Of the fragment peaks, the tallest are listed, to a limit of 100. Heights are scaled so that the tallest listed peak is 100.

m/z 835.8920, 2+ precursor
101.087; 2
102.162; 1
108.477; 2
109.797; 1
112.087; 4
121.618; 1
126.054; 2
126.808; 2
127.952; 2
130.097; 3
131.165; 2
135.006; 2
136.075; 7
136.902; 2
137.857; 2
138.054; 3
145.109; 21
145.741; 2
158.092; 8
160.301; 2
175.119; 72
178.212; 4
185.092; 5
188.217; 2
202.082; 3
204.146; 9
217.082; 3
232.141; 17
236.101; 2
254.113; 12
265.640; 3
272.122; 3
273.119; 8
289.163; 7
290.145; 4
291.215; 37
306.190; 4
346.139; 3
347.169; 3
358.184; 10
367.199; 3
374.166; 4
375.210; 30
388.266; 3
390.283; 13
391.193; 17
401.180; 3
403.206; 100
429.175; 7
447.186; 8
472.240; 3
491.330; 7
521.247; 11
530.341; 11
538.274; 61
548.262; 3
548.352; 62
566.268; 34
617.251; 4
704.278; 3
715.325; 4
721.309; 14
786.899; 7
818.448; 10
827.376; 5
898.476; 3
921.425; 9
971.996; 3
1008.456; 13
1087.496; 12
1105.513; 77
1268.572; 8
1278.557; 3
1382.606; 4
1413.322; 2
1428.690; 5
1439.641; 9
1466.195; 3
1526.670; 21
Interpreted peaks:
- 175.119: y1+ +R
- 290.145: y2+ +D
- 391.193: y3+ +T
- 721.309: y6+ +SNE
- 921.425: y8+ +SL
- 1008.456: y9+ +S
- 1105.513: y10+ +P
- 1268.572: y11+ +Y
- 1382.606: y12+ +N
- 1439.641: y13+ +G
- 232.141: b1+ +(itraq4)-S
- 289.163: b2+ +G
- 403.206: b3+ +N
- 566.268: b4+ +Y
- 158.092: y1-NH3+
- 273.119: y2-NH3+
- 374.166: y3-NH3+
- 617.251: y5-NH3+
- 704.278: y6-NH3+
- 1087.496: y10-H2O+
- 548.262: b4-H2O+
- 204.146: a1+
- 375.210: a3+
- 538.274: a4+
- 827.376: precursor-NH3++
- 185.092: internal PS
- 202.082: internal SN
- 217.082: internal TD
- 254.113: internal PSS-H2O
- 272.122: internal PSS
- 472.240: internal PSSLS
- 112.087: Imm-R-NH3
- 136.075: Imm-Y
- 145.109: cleaved tag
ID: (itraq4)-SGNYPSSLSNETDR (confident)
Formula: C65[13C]3H107N20[15N]O28
Monoisotopic mass: 1669.7665 Da
Matched intensity: 67%
Organism: Mus musculus
Measured neutral mass: 1669.769 Da
Stretches of unproven order: S7-L8, S9-E11

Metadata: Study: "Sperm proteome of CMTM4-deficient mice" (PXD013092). Material from Mus musculus was analysed. Sample details: material: sperm; itraq mix: Cmtm4 knockout and wild type. Digestion protease: trypsin. Mass spectrometer used: Q Exactive.